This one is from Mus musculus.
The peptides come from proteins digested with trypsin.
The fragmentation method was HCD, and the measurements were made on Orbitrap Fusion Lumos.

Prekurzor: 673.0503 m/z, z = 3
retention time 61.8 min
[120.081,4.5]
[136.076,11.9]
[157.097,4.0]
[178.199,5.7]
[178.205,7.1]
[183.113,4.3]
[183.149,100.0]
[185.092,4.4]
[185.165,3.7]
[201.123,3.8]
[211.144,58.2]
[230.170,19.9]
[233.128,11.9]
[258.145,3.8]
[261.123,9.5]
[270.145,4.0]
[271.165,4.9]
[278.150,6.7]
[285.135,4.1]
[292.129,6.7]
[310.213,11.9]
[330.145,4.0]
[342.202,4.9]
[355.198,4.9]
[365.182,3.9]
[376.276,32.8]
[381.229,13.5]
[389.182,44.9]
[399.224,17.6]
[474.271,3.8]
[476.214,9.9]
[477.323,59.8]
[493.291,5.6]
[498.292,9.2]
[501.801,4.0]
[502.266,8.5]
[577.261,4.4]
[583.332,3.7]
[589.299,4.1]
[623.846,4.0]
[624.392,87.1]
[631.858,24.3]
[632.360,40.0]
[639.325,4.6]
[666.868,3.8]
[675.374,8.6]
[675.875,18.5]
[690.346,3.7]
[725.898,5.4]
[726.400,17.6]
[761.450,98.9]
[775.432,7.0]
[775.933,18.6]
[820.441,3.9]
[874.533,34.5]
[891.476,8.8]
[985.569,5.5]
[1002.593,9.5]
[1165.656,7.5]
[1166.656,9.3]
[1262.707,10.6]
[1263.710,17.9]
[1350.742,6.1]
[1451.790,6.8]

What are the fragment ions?
120.081 imm(F), 136.076 imm(Y), 157.097 int SP-CO, 183.113 int VT-H2O, 183.149 int IP-CO, 185.092 int SP, 201.123 int VT, 211.144 int IP, 230.170 cleaved tag, 233.128 int PY-CO, 258.145 b3, 261.123 int PY, 285.135 int HF, 292.129 int YQ, 310.213 int PIV, 355.198 b4, 376.276 y1, 381.229 y4^2+, 389.182 int PYQ, 476.214 int SPYQ, 477.323 y2, 493.291 y6-NH3^2+, 498.292 int PIVTS, 501.801 y6^2+, 502.266 int PYQI, 583.332 y7^2+, 624.392 y3, 631.858 y8^2+, 639.325 int PYQIH, 675.374 y9^2+, 725.898 y10^2+, 761.450 y4, 775.432 y11^2+, 874.533 y5, 985.569 y6-NH3, 1002.593 y6, 1165.656 y7, 1166.656 y7 iso1, 1262.707 y8

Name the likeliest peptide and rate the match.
{"SGIPIVTSPYQIHFTK[TMT6plex]": "98%"}

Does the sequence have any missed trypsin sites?
Missed sites: 0.

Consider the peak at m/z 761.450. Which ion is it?
It is y4 at m/z 761.450: the last 4 residues (HFTK), charge 1+.

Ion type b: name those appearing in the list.
b3 and b4.

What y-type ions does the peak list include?
y1, y2, y3, y4, y5, y6, y7, y8, y9, y10 and y11.